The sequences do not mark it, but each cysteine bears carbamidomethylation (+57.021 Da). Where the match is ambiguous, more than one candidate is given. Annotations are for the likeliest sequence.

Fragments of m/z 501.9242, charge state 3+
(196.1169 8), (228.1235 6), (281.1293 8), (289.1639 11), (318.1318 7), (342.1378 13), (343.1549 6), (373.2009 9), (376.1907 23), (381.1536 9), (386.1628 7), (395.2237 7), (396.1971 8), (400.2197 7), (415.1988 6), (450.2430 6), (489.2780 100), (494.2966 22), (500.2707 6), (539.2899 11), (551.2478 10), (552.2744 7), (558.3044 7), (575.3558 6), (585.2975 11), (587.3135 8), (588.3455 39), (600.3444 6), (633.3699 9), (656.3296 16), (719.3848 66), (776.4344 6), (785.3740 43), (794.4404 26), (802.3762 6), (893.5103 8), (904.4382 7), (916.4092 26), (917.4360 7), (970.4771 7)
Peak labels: 289.1639 [y2]; 376.1907 [y3]; 489.2780 [y4]; 588.3455 [y5]; 719.3848 [y6]; 585.2975 [b5]; 656.3296 [b6]; 785.3740 [b7]; 916.4092 [b8]
Best candidate: NKLNDAEMVLSNR (0.99)
Elemental formula: C61H106N20O22S | Calculated mass: 1502.7511 Da | Precursor mass error: -0.2 ppm | Explained intensity: 56% | Measured neutral mass: 1502.751 Da

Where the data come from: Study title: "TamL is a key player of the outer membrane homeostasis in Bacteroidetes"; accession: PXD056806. The sample analysed here came from Flavobacterium johnsoniae. Conditions of this sample: medium: CYE medium. The peptides come from proteins digested with trypsin. Acquisition instrument: timsTOF Pro.